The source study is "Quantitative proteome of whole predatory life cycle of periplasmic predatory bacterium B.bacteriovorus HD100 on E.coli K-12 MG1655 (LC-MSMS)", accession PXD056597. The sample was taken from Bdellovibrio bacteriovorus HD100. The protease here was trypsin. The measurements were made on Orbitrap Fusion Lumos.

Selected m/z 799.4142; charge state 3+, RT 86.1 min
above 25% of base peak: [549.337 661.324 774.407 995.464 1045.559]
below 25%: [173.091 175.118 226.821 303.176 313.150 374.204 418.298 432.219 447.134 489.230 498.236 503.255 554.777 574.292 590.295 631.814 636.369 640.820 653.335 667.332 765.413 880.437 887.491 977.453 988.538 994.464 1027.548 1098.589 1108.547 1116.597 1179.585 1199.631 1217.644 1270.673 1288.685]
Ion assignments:
175.118  y(1)
303.176  y(2)
432.219  y(3)
503.255  y(4)
574.292  y(5)
661.324  y(6)
774.407  y(7)
887.491  y(8)
988.538  y(9)
1045.559  y(10)
1116.597  y(11)
1217.644  y(12)
1288.685  y(13)
418.298  b(1)
549.337  b(2)
636.369  b(3)
765.413  b(4)
880.437  b(5)
995.464  b(6)
1108.547  b(7)
1179.585  b(8)
1027.548  y(10)-H2O
1098.589  y(11)-H2O
1199.631  y(12)-H2O
1270.673  y(13)-H2O
977.453  b(6)-H2O
173.091  internal AT
447.134  internal SEDD
Assignment: (tmtpro)-LMSEDDLATAGTILSAAEQR (very high, 99%)
PTMs: a TMTpro tag on the N-terminus
Chemical formula: C94[13C]7H171N25[15N]2O37S
Monoisotopic mass: 2395.2225 Da
Mass error: -0.7 ppm
Protein: Ribonuclease R (vacB, Q6MQN7)
Neutral mass: 2395.221 Da